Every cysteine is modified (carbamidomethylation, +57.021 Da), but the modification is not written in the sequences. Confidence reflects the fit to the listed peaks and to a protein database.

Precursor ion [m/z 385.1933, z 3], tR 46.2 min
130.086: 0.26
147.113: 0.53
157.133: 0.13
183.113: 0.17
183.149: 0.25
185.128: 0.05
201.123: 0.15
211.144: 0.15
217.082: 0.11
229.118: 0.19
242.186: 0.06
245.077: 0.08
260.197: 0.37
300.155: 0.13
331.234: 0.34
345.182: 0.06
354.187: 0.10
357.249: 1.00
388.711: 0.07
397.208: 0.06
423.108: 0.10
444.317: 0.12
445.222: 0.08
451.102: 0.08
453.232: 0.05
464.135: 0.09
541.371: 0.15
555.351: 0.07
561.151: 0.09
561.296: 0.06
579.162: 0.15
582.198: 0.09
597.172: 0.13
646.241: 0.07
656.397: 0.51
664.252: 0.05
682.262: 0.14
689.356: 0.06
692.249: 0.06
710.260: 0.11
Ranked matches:
* LDEAEQLALK + an aluminium ion in place of three protons (+23.958 Da) (site open): low
* LDEAEQIALK with an aluminium ion in place of three protons (+23.958 Da); the site is not settled: low
Neutral mass: 1152.558 Da
Assigned peaks, assuming the first: y(1)-NH3 = 130.086, y(1) = 147.113, a(2) = 201.123, b(2) = 229.118, y(2)-H2O = 242.186, y(2) = 260.197, y(3) = 331.234, y(6)-H2O++ = 354.187, y(4) = 444.317, y(5)-NH3 = 555.351, b(5) = 582.198, a(6) = 682.262, b(6)-H2O = 692.249, b(6) = 710.260

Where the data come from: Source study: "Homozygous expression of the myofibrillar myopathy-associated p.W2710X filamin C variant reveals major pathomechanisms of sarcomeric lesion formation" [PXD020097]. The sample was taken from Mus musculus. The sample: material: soleus muscle fiber sarcoplasm, laser-microdissected; extract: tryptic digest. The digestion used trypsin. What were the spectra measured on? Q Exactive.